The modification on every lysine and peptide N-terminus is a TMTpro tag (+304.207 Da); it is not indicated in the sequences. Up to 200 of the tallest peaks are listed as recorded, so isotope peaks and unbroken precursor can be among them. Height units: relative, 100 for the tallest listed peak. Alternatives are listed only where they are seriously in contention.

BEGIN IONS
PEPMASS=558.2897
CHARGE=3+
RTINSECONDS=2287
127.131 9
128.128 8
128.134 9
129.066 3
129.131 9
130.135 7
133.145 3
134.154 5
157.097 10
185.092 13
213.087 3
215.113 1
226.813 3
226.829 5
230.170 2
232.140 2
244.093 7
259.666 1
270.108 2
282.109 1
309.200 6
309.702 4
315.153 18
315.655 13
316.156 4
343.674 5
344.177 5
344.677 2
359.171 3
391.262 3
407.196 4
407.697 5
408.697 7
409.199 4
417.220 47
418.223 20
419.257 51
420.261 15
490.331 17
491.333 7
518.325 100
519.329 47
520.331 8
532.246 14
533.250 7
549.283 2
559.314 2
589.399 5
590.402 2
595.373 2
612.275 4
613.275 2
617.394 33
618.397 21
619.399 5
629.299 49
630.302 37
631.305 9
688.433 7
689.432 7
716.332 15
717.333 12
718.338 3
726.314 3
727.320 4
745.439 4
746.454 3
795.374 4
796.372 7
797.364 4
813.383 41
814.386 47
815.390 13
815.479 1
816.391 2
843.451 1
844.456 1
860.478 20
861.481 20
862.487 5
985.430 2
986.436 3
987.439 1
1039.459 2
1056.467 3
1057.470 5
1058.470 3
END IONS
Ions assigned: y2+ = 232.14 | y4+ = 417.22 | y5+ = 532.25 | y6+ = 629.30 | y6++ = 315.15 | y7+ = 716.33 | y8+ = 813.38 | y8++ = 407.20 | y10+ = 985.43 | y11+ = 1056.47 | b1+ = 419.26 | b2+ = 518.33 | b3+ = 617.39 | b4+ = 688.43 | b6+ = 860.48 | y2-NH3+ = 215.11 | y6-NH3+ = 612.28 | y8-H2O+ = 795.37 | b6-NH3+ = 843.45 | a1+ = 391.26 | a2+ = 490.33 | a3+ = 589.40 | internal-AG = 129.07 | internal-PS-CO = 157.10 | internal-PS = 185.09 | internal-DP = 213.09 | internal-AGD = 244.09 | internal-GDP = 270.11 | reporter ion = 127.13 | reporter ion = 128.13 | reporter ion = 128.13 | reporter ion = 129.13 | reporter ion = 130.14 | reporter ion = 133.15 | reporter ion = 134.15 | y6++ isotope = 315.66 | y6++ 2nd isotope = 316.16 | y4+ isotope = 418.22 | b1+ isotope = 420.26 | a2+ isotope = 491.33 | b2+ isotope = 519.33 | b2+ 2nd isotope = 520.33 | y5+ isotope = 533.25 | a3+ isotope = 590.40 | y6-NH3+ isotope = 613.28 | b3+ isotope = 618.40 | b3+ 2nd isotope = 619.40 | y6+ isotope = 630.30 | y6+ 2nd isotope = 631.31 | y7+ isotope = 717.33 | y7+ 2nd isotope = 718.34 | b6+ isotope = 861.48 | b6+ 2nd isotope = 862.49
Assignment: NVVAGDPSPDGQGR (prob. 99%)
Chemical formula: C63[13C]7H114N20[15N]2O25
Precursor error: -1.7 ppm
Explained intensity: 82%
Bond coverage: 10 of 13
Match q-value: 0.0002

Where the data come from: Protein cleavage by trypsin. Instrument of acquisition: Orbitrap Fusion Lumos.